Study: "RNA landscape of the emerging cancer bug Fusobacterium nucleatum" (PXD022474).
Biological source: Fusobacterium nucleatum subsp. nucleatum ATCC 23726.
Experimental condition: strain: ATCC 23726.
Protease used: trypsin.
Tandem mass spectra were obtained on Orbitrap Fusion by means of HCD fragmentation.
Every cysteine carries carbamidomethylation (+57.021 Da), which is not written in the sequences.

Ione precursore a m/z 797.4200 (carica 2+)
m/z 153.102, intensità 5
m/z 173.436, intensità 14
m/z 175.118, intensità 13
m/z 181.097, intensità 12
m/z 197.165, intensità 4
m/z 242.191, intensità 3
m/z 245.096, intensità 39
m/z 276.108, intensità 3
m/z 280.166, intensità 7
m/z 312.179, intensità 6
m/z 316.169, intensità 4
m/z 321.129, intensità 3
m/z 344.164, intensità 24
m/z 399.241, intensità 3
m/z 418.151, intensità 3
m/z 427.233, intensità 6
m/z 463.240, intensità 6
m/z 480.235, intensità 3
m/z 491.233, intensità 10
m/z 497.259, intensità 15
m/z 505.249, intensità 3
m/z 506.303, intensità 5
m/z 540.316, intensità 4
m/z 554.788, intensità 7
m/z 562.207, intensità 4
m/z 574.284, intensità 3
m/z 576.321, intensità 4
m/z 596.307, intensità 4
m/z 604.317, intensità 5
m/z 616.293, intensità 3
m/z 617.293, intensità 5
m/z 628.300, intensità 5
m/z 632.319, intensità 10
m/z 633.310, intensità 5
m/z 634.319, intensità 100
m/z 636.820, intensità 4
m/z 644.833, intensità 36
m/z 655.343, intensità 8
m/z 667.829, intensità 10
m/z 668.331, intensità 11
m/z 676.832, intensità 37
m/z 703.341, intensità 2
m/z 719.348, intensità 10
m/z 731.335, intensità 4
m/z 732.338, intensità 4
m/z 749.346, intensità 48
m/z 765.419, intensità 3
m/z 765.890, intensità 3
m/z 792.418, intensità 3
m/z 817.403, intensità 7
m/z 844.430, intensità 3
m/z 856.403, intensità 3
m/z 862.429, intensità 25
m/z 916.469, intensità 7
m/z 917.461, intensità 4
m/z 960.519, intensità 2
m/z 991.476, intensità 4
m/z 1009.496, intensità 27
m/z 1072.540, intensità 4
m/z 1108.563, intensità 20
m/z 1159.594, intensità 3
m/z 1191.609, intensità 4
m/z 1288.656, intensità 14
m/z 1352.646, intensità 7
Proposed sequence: KIPM(+15.99)VFLN(+0.98)HGQHR, 0.99
Modified residues: oxidation on M4 and deamidation on N8
Formula: C71H112N22O18S
Precursor mass error: +0.6 ppm
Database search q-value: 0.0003
Protein: 2-hydroxyglutaryl-CoA dehydratase D-component (hgdB, D5RC19)
Observed mass: 1592.825 Da
Residues the ladder does not order: K1-I2, G10-Q11
Peak assignments: 175.118 -> y1, 245.096 -> int PM(+15.99), 312.179 -> y2, 344.164 -> int PM(+15.99)V, 480.235 -> y4-NH3, 491.233 -> int PM(+15.99)VF, 497.259 -> y4, 505.249 -> y8(2+), 554.788 -> y9(2+), 596.307 -> y10-CH4SO(2+), 604.317 -> int PM(+15.99)VFL, 617.293 -> y5-NH3, 628.300 -> y10(2+), 633.310 -> b11-NH3(2+), 634.319 -> y5, 644.833 -> y11-CH4SO(2+), 676.832 -> y11(2+), 719.348 -> int PM(+15.99)VFLN(+0.98), 749.346 -> y6, 765.419 -> p-CH4SO(2+), 862.429 -> y7, 960.519 -> b8, 1009.496 -> y8, 1108.563 -> y9, 1191.609 -> y10-CH4SO, 1288.656 -> y11-CH4SO, 1352.646 -> y11